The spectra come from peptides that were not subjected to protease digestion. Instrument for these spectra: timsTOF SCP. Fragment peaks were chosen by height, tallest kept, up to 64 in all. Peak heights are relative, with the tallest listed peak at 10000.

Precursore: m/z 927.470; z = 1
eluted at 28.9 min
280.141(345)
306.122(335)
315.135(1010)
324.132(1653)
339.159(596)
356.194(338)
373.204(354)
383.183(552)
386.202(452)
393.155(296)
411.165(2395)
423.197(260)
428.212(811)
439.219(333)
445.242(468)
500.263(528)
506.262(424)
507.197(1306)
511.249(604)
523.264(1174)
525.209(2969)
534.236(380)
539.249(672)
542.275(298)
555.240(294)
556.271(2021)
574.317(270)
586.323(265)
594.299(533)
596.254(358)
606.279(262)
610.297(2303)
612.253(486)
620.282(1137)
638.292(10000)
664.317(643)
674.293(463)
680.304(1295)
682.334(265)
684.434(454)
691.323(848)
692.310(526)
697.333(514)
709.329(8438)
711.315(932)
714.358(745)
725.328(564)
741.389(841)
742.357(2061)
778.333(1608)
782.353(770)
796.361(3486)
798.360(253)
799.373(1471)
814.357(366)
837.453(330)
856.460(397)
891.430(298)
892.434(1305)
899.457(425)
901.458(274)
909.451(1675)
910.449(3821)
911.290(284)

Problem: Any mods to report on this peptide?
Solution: None.

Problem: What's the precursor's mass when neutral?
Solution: (m/z − 1.00728) × 1 = 926.463 Da.

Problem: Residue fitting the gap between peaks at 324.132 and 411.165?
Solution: Measured gap 87.033 versus residue mass 87.032: a match to serine (S).

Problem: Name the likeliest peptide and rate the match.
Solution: DAHSNLASI, almost certain, 99%

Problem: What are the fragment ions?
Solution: y7+ at 741.389 | b3+ at 324.132 | b4+ at 411.165 | b5+ at 525.209 | b6+ at 638.292 | b7+ at 709.329 | b8+ at 796.361 | y6-H2O+ at 586.323 | b4-H2O+ at 393.155 | b5-H2O+ at 507.197 | b6-H2O+ at 620.282 | b7-H2O+ at 691.323 | a6+ at 610.297 | prec-H2O+ at 909.451 | int SNLA at 386.202

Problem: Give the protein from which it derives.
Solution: UDP-N-acetylglucosamine--peptide N-acetylglucosaminyltransferase 110 kDa subunit (OGT, O15294), residues 430 to 438.

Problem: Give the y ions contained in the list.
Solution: y7.

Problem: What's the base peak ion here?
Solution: m/z 638.292 is assigned as b6+, that is, the first 6 residues (DAHSNL), charge 1+.